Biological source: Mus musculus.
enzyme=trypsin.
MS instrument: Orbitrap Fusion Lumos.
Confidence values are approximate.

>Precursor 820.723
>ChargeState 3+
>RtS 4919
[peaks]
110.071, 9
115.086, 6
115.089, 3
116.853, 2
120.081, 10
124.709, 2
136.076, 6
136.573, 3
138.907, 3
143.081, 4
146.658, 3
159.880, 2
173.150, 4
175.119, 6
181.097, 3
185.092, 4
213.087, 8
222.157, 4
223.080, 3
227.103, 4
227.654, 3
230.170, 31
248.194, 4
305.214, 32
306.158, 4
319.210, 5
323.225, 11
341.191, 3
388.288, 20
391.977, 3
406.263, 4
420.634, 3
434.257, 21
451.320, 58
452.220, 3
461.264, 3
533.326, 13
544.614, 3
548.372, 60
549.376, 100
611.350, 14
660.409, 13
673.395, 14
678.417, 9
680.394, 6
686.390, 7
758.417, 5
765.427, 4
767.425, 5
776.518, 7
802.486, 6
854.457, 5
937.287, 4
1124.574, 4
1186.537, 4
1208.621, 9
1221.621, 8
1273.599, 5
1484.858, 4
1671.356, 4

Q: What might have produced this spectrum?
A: (tmtpro)-EVFSSSDTDPDM(ox)AFC(cam)K(tmtpro)
Confidence in the match: 0.99

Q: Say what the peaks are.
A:
ion	m/z
y1	451.320
y2	611.350
y3	758.417
b1	434.257
b2	533.326
b3	680.394
b4	767.425
b5	854.457
y7-CH4SO	1124.574
a1	406.263
F immonium	120.081
intact tag	305.214

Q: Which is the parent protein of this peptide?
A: Multifunctional procollagen lysine hydroxylase and glycosyltransferase LH3 (Plod3, Q9R0E1), residues 483 to 498.